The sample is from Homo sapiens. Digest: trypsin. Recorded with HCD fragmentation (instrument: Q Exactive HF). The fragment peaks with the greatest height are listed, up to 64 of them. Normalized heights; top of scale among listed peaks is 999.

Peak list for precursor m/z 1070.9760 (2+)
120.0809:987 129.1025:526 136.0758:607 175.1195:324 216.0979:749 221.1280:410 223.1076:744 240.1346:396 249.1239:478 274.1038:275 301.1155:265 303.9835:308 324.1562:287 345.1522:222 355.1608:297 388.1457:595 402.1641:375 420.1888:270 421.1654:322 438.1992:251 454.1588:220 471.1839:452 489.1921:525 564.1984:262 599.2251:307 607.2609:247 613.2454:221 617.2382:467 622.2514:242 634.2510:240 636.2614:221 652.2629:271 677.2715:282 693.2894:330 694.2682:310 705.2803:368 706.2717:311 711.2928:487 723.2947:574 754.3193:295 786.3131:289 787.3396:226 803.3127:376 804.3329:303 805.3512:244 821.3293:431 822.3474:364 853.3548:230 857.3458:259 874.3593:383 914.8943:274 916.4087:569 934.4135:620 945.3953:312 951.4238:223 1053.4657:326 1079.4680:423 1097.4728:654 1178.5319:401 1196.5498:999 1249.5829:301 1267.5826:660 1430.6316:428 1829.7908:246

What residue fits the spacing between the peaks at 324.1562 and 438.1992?
The difference is 114.0430, which corresponds to asparagine (N), residue mass 114.0429.

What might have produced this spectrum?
{"EKDEDGFLYVAYSGENTFG": "99%"}

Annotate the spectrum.
120.0809 imm(F), 136.0758 imm(Y), 216.0979 int. NT, 221.1280 int. TF-CO, 223.1076 y2, 240.1346 b2-H2O, 249.1239 int. TF, 274.1038 int. SGE, 301.1155 int. GEN, 324.1562 y3, 355.1608 b3-H2O, 388.1457 int. SGEN, 402.1641 int. GENT, 420.1888 y4-H2O, 421.1654 y4-NH3, 438.1992 y4, 599.2251 b5-H2O, 617.2382 b5, 693.2894 y7-H2O, 694.2682 y7-NH3, 711.2928 y7, 803.3127 b7-H2O, 821.3293 b7, 857.3458 y8-NH3, 874.3593 y8, 916.4087 b8-H2O, 934.4135 b8, 945.3953 y9, 951.4238 b17-NH3(2+), 1079.4680 b9-H2O, 1097.4728 b9, 1178.5319 b10-H2O, 1196.5498 b10, 1249.5829 b11-H2O, 1267.5826 b11, 1430.6316 b12

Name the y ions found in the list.
y2, y3, y4, y7, y8 and y9.

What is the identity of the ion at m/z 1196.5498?
The signal at m/z 1196.5498 corresponds to b10, namely the first 10 residues (EKDEDGFLYV), charge 1+.

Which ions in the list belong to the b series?
b5, b7, b8, b9, b10, b11 and b12.

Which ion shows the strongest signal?
The signal at m/z 1196.5498 corresponds to b10, namely the first 10 residues (EKDEDGFLYV), charge 1+.